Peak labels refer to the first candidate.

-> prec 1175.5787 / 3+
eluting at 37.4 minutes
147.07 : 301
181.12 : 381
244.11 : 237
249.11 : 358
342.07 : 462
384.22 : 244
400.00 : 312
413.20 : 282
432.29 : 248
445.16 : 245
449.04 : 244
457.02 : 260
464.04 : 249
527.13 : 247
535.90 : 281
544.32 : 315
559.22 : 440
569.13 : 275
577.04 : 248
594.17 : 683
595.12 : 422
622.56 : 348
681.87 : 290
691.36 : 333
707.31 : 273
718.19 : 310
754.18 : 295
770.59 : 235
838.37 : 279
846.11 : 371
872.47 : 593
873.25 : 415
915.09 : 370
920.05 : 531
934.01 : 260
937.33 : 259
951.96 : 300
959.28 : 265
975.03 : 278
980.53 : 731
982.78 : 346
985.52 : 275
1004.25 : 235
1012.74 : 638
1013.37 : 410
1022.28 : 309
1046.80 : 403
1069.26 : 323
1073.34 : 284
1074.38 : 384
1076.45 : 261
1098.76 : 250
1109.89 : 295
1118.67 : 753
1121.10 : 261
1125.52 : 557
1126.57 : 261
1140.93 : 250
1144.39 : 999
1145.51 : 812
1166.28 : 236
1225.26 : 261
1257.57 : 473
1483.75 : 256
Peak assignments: 1144.39 -> y10, 1145.51 -> y10 M+1, 594.17 -> b5, 872.47 -> b15^2, 920.05 -> b16-18^2, 1257.57 -> y11, 846.11 -> y7, 691.36 -> b6, 544.32 -> y4, 718.19 -> y6, 147.07 -> y1, 1073.34 -> y9, 838.37 -> b7, 959.28 -> y8, 457.02 -> y3, 1483.75 -> y13, 464.04 -> b4-17, 577.04 -> b5-17, 527.13 -> y4-17
Peptide: QHNTLPFWGNESSMNLNALILANIQSSSYFK [almost certain]
PTMs: none; Formula: C158H238N42O48S; Theoretical neutral mass: 3523.7194 Da; Intensity explained: 34%; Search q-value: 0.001; Order not shown by the fragments: Q1-L5, W8-N15, L16-A18, Y29-F30

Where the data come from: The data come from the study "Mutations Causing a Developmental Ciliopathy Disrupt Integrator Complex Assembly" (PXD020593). The study's record names Drosophila melanogaster and Homo sapiens. The sample: strain: S2. The protease used was trypsin. Acquisition was done on Orbitrap Fusion. MS2 resolution: low (0.5 m/z tolerance).